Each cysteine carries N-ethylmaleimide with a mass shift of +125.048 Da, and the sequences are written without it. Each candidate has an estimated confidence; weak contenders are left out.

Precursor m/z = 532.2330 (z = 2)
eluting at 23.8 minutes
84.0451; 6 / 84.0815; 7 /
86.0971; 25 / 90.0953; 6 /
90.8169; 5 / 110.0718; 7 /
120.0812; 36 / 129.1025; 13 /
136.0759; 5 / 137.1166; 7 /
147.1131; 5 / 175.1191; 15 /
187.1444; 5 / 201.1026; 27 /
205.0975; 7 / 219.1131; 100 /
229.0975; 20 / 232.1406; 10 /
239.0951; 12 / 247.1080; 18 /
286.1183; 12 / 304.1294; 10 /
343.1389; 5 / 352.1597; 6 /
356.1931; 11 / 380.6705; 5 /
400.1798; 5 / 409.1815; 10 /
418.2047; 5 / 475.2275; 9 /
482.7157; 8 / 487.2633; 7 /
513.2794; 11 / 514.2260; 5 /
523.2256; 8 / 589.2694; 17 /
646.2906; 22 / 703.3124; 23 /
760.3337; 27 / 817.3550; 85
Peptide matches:
- [Acetyl]-GFGGGGGGGGEGR | likely, 70%
Neutral mass: 1062.451 Da
Annotation:
84.05 → immonium E-18
120.08 → immonium F
175.12 → y1
205.10 → int. FG
219.11 → a2
229.10 → b2-18
232.14 → y2
247.11 → b2
286.12 → b3-18
304.13 → b3
343.14 → b4-18
352.16 → y9^2
380.67 → y10^2
400.18 → y11-18^2
409.18 → y11^2
418.20 → y4
475.23 → y5
482.72 → y12^2
523.23 → precursor-18^2
589.27 → y7
646.29 → y8
703.31 → y9
760.33 → y10
817.36 → y11

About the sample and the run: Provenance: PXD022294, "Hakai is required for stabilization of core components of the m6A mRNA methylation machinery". The specimen is from Drosophila melanogaster. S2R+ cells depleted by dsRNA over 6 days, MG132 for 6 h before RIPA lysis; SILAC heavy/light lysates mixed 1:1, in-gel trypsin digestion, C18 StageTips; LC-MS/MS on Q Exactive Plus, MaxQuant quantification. Enzyme: trypsin. The measurements used Q Exactive Plus as the mass spectrometer and HCD for fragmentation.